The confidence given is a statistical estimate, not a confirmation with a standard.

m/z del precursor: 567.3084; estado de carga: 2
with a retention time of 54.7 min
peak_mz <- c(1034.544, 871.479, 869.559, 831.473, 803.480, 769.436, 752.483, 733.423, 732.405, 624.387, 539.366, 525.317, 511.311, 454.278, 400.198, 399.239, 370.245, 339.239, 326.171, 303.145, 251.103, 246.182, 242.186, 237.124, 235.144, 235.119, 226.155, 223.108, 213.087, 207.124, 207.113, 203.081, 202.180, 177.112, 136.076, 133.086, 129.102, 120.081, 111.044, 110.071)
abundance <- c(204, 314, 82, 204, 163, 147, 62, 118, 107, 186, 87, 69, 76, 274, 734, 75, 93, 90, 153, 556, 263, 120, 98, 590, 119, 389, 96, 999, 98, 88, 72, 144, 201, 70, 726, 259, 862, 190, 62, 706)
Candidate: VYGIRLEHF
Est. probability: 90%
Precursor mass error: -0.6 ppm
Source protein: Kinetochore protein Nuf2 (NUF2, Q9BZD4)
Fragment assignments:
136.08,imm(Y)
110.07,imm(H)
303.15,y_2
871.48,y_7
831.47,b_7
1034.54,y_8
120.08,imm(F)
803.48,a_7
235.14,a_2

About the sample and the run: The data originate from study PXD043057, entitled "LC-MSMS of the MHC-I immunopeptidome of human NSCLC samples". Species: Homo sapiens. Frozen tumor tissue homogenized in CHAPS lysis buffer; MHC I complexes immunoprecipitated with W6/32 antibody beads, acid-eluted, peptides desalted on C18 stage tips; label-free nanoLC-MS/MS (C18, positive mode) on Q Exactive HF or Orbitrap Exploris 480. Experimental condition: material: lung tumor tissue; clinical group: non-small cell lung carcinoma; extract: MHC class I immunoprecipitation (W6/32), eluted peptides. Take into account that no protease digestion was applied to these peptides.